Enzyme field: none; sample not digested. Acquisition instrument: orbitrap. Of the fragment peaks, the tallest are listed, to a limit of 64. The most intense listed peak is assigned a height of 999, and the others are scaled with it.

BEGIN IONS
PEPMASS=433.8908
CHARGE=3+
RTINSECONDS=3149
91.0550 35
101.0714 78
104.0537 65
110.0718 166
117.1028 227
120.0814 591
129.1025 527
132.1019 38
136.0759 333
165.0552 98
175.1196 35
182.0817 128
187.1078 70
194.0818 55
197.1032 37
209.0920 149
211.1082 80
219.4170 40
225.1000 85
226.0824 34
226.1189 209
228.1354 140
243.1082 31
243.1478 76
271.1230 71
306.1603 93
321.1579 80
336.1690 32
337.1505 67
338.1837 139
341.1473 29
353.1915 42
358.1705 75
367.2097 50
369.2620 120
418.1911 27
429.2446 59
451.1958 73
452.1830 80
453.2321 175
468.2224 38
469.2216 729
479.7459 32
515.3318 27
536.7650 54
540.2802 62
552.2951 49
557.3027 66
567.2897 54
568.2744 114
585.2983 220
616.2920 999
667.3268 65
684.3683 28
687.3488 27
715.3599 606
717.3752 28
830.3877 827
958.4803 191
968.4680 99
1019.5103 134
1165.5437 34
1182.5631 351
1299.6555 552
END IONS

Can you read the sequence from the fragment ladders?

With a charge of 3+, the precursor at m/z 433.8908 amounts to 1298.651 Da as a neutral molecule.

y series | from C-terminus | start H2O + H+ (19.018):
y1 182.0817: +163.0639 = Y
y2 338.1837: +156.1020 = R
y3 469.2216: +131.0379 = M
y4 616.2920: +147.0704 = F
y5 715.3599: +99.0679 = V
y6 830.3877: +115.0278 = D
y7 958.4803: +128.0926 = K
Remainder from the last y ion to MH+: 341.18 = a stretch that the mass alone does not identify

b ions, from the N-terminus, starting at a proton (1.007):
b2 228.1354: +227.1281 = a gap that could be A + R, or L/I + N, or Q + V
b? 585.2983: +357.1629 = a stretch that the mass alone does not identify
b? 684.3683: +99.0700 = V

From b 228.1354, y 958.4803 and the neutral mass: 114.05 = N

The steps fix [227.1281]NKDVFMRY, where a mass stands for residues that they leave open.

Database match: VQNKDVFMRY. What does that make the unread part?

VQ weighs 227.127, for the gap of 227.1281.
Its calculated mass is 1298.644 Da, and the precursor gives 1298.651.

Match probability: 0.99
Labelled peaks:
imm. Q 101.07
imm. M 104.05
imm. F 120.08
imm. Y 136.08
y1 182.08
b2-NH3 211.11
b2 228.14
internal QN 243.11
internal NK 243.15
y2-NH3 321.16
y2 338.18
internal NKD 358.17
y3 469.22
y7^2+ 479.75
y8^2+ 536.77
a5 557.30
b5-H2O 567.29
b5-NH3 568.27
b5 585.30
y4 616.29
b6 684.37
y5 715.36
y6 830.39
y7 958.48
y9-H2O 1182.56
precursor 1299.66